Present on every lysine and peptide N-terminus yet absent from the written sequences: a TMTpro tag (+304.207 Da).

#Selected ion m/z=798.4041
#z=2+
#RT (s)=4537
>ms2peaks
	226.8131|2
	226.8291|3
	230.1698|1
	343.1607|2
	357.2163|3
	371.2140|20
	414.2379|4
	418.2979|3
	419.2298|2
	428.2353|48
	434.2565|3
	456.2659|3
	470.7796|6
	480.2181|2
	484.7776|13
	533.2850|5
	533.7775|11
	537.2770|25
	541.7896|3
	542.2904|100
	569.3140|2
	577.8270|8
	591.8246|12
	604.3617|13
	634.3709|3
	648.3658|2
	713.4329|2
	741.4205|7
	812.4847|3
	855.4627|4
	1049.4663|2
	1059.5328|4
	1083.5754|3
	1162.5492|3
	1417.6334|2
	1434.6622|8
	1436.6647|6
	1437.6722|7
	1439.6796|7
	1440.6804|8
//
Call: ELSYFDGTFGR
Confidence: fairly confident, 90%
Precursor error: -1.0 ppm
Share of listed intensity explained: 11%
Cleavages seen: 4 of 10
Protein: Ribosomal RNA small subunit methyltransferase H (rsmH, P62469)
Position in protein: 53-63
Protein's organism: Bdellovibrio bacteriovorus
Measured neutral mass: 1594.794 Da
What each peak is: 537.2770 y(5); 1049.4663 y(9); 1162.5492 y(10) +L; 434.2565 b(1) +E; 634.3709 b(3) +LS; 1059.5328 b(6) +YFD

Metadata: Sample origin: Bdellovibrio bacteriovorus HD100. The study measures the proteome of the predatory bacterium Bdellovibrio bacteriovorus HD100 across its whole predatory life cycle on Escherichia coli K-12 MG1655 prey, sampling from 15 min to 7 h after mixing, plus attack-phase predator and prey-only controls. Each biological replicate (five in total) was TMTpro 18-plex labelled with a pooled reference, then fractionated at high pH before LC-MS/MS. Sample conditions: strain: HD100 and K-12 MG1655; material: cell pellet; genotype: wild type; medium: Ca/HEPES buffer. The digest was prepared with trypsin. Instrument: Orbitrap Fusion Lumos.